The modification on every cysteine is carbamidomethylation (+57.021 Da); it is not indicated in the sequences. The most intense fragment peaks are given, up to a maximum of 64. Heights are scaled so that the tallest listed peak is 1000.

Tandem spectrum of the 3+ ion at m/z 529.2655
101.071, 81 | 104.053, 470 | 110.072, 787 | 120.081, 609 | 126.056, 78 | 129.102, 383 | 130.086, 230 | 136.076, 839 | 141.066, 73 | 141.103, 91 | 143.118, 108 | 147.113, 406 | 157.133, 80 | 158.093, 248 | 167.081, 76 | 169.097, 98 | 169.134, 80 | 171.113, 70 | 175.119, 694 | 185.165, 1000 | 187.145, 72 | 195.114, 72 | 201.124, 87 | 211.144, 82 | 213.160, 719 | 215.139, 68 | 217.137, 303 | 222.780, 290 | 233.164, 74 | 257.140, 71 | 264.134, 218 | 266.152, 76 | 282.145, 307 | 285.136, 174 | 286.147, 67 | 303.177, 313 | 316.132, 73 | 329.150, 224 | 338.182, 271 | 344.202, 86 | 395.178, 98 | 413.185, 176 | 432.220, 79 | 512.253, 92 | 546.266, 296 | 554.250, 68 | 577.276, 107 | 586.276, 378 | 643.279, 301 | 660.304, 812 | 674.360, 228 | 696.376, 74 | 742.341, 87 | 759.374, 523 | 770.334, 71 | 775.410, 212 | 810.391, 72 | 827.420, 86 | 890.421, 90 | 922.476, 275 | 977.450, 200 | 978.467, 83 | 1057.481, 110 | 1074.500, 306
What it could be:
#1 VLMAPPSMVNNEQR 0.99
Theoretical neutral mass: 1584.7752 Da | Matched intensity: 56% | Precursor neutral mass: 1584.775 Da | Residues whose order the peaks leave open: V1-L2
Interpreted peaks:
101.071: immonium Q
104.053: immonium M
141.103: internal AP-CO
158.093: y1-NH3
169.097: internal AP
175.119: y1
185.165: a2
195.114: internal PP
213.160: b2
264.134: internal PPS-H2O
266.152: internal APP
282.145: internal PPS
286.147: y2-NH3
303.177: y2
316.132: internal PSM
344.202: b3
413.185: internal PPSM
432.220: y3
512.253: internal PPSMV
546.266: y4
577.276: y10-H2O^2
586.276: y10^2
643.279: y5-NH3
660.304: y5
696.376: b7
742.341: y6-NH3
759.374: y6
827.420: b8
890.421: y7
977.450: y8
1057.481: y9-NH3
1074.500: y9

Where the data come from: The sample was prepared from Homo sapiens. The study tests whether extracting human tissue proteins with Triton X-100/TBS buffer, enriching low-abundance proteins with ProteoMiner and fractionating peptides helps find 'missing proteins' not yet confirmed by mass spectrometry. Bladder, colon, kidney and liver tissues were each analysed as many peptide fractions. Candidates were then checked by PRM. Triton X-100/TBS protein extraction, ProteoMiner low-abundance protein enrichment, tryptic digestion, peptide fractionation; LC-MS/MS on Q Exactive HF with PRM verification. The sample: material: kidney tissue; method: LC-MS/MS, Q Exactive HF. Enzyme: trypsin. MS/MS fragmentation: HCD.